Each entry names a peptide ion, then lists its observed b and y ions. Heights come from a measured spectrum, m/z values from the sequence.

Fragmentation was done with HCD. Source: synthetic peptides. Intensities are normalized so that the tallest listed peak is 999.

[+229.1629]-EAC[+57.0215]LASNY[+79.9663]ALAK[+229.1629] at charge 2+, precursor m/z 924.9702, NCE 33
moz 359.213, int 589, id b1
moz 376.276, int 999, id y1
moz 430.250, int 420, id b2
moz 447.313, int 649, id y2
moz 560.397, int 250, id y3
moz 590.281, int 589, id b3
moz 631.434, int 210, id y4
moz 703.365, int 559, id b4
moz 774.402, int 609, id b5
moz 861.434, int 200, id b6
moz 874.464, int 130, id y5
moz 975.477, int 140, id b7
moz 988.507, int 190, id y6
moz 1075.539, int 440, id y7
moz 1146.576, int 360, id y8
moz 1218.506, int 130, id b8
moz 1259.660, int 150, id y9
moz 1289.543, int 140, id b9
moz 1402.628, int 240, id b10
moz 1419.690, int 100, id y10
moz 1473.665, int 210, id b11
moz 1490.728, int 150, id y11

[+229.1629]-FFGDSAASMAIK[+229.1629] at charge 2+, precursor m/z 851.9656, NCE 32
moz 376.276, int 999, id y1
moz 377.239, int 430, id b1
moz 489.360, int 290, id y2
moz 524.307, int 210, id b2
moz 560.397, int 240, id y3
moz 581.328, int 70, id b3
moz 691.437, int 120, id y4
moz 696.355, int 799, id b4
moz 778.469, int 200, id y5
moz 783.387, int 130, id b5
moz 849.507, int 160, id y6
moz 854.425, int 130, id b6
moz 920.544, int 120, id y7
moz 925.462, int 190, id b7
moz 1007.576, int 689, id y8
moz 1012.494, int 160, id b8
moz 1122.603, int 60, id y9
moz 1143.534, int 130, id b9
moz 1179.624, int 230, id y10
moz 1214.571, int 320, id b10
moz 1326.693, int 320, id y11
moz 1327.655, int 310, id b11

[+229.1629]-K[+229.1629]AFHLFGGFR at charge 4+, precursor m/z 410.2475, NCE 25
moz 175.119, int 30, id y1
moz 292.153, int 30, id y5 2+
moz 314.869, int 160, id b4 3+
moz 329.736, int 30, id b2 2+
moz 348.695, int 10, id y6 2+
moz 352.564, int 70, id b5 3+
moz 379.209, int 30, id y3
moz 401.587, int 20, id b6 3+
moz 403.270, int 310, id b3 2+
moz 436.230, int 400, id y4
moz 471.800, int 999, id b4 2+
moz 528.342, int 120, id b5 2+
moz 583.299, int 440, id y5
moz 696.383, int 50, id y6
moz 805.534, int 20, id b3

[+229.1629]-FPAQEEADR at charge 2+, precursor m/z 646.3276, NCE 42
moz 175.119, int 999, id y1
moz 290.146, int 60, id y2
moz 361.183, int 230, id y3
moz 377.239, int 549, id b1
moz 474.291, int 40, id b2
moz 490.226, int 150, id y4
moz 545.328, int 160, id b3
moz 619.268, int 40, id y5
moz 673.387, int 100, id b4
moz 747.327, int 30, id y6
moz 802.430, int 60, id b5
moz 818.364, int 60, id y7
moz 915.417, int 340, id y8
moz 931.472, int 40, id b6
moz 1117.536, int 40, id b8

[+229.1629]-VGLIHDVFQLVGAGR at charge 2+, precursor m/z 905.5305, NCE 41
moz 175.119, int 625, id y1
moz 232.140, int 83, id y2
moz 303.178, int 62, id y3
moz 329.239, int 395, id b1
moz 360.199, int 218, id y4
moz 386.260, int 801, id b2
moz 459.267, int 302, id y5
moz 482.295, int 520, id b7 2+
moz 499.344, int 999, id b3
moz 555.829, int 187, id b8 2+
moz 572.352, int 198, id y6
moz 612.428, int 500, id b4
moz 619.858, int 208, id b9 2+
moz 676.400, int 52, id b10 2+
moz 700.410, int 135, id y7
moz 749.487, int 83, id b5
moz 847.478, int 239, id y8
moz 864.514, int 406, id b6
moz 946.547, int 885, id y9
moz 963.582, int 94, id b7
moz 1061.574, int 375, id y10
moz 1198.633, int 437, id y11
moz 1238.709, int 52, id b9
moz 1311.717, int 177, id y12
moz 1481.822, int 177, id y14

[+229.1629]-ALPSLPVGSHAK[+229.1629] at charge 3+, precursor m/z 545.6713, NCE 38
moz 292.690, int 549, id y3 2+
moz 301.207, int 230, id b1
moz 336.206, int 150, id y4 2+
moz 364.716, int 330, id y5 2+
moz 376.276, int 500, id y1
moz 414.291, int 599, id b2
moz 447.313, int 999, id y2
moz 462.777, int 519, id y7 2+
moz 511.344, int 30, id b3
moz 519.319, int 30, id y8 2+
moz 584.372, int 270, id y3
moz 594.851, int 40, id b10 2+
moz 598.376, int 659, id b4
moz 611.361, int 70, id y10 2+
moz 630.369, int 20, id b11 2+
moz 671.404, int 120, id y4
moz 711.460, int 799, id b5
moz 728.425, int 410, id y5
moz 808.513, int 20, id b6
moz 827.494, int 110, id y6
moz 907.581, int 50, id b7
moz 924.546, int 150, id y7
moz 964.603, int 40, id b8
moz 1051.635, int 60, id b9

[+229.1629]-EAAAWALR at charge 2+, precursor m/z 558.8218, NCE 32
moz 175.119, int 939, id y1
moz 288.203, int 60, id y2
moz 359.213, int 290, id b1
moz 430.250, int 140, id b2
moz 501.287, int 200, id b3
moz 545.319, int 70, id y4
moz 572.324, int 669, id b4
moz 616.357, int 90, id y5
moz 687.394, int 150, id y6
moz 758.403, int 919, id b5
moz 829.441, int 999, id b6
moz 942.525, int 370, id b7